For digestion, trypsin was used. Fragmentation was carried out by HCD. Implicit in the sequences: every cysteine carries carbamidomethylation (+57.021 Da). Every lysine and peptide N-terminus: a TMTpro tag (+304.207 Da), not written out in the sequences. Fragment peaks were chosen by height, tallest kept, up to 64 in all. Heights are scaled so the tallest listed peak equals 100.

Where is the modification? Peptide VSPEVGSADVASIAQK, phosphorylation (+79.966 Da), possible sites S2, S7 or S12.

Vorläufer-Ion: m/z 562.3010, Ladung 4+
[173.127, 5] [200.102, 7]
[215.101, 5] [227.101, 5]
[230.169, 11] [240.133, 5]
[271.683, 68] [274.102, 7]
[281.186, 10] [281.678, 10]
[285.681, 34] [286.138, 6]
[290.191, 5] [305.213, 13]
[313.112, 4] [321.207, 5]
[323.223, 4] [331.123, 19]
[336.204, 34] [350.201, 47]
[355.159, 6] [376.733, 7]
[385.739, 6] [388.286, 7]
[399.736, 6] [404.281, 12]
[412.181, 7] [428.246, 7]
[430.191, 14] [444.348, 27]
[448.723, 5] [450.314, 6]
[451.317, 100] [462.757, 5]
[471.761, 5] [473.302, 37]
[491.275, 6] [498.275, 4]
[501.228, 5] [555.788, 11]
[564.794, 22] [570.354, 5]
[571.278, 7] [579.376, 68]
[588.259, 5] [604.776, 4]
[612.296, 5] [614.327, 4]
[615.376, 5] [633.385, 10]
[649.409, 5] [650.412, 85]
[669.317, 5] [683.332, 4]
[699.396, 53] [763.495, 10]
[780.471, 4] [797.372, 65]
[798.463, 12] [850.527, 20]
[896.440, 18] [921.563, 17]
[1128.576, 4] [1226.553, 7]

Modification at S2 explains b2 at 571.278, b4 at 797.372 and b5 at 896.440; modification at S7 does not. Placement on S2 fits b4 at 797.372, y5 at 850.527 and b5 at 896.440; placement on S12 does not. Modification site S2, peptide VS(ph)PEVGSADVASIAQK.

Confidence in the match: 99%
Fragment annotation:
ion	m/z
y1	451.32
y3	650.41
y2	579.38
b4	797.37
b4-98	699.40
b2-98	473.30
y5	850.53
int GSAD	331.12
b5	896.44
y6	921.56
cleaved tag	305.21
b5-98	798.46
b1	404.28
y4	763.50
y2-17^2	281.68
y3-17	633.39
int SAD	274.10
b2	571.28
b9	1226.55
int AQ	200.10
int EVG	286.14
b3-98	570.35
y2^2	290.19
int DV	215.10
int PE	227.10
b9-98	1128.58